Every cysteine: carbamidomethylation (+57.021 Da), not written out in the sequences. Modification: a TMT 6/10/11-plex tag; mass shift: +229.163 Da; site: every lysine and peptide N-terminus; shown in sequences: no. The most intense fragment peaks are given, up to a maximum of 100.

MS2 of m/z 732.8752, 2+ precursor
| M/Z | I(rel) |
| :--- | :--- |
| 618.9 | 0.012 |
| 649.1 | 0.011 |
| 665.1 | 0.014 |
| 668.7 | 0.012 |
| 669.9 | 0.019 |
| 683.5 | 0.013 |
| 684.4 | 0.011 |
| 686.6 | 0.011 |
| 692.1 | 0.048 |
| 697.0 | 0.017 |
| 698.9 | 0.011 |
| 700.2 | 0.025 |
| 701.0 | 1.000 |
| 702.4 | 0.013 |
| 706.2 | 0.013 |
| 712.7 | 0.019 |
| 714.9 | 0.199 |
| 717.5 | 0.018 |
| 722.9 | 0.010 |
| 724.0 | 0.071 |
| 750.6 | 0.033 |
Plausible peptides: no confident match

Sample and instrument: organism=Saccharomyces cerevisiae. Yeast proteome changes during the heat shock response were quantified with TMT 2-plex labelling to assess the precision of peptide-level quantitation using multinotch MS3. Each labelled mix combines two conditions, was fractionated by basic-pH reversed-phase chromatography, and was analysed as a series of fractions; three such experiments were run. Conditions of this sample: run type: fraction series; method: TMT 2-plex, multinotch SPS-MS3, Orbitrap Fusion; fraction: fraction 18. Fragment masses are of low resolution, good to about 0.5 m/z.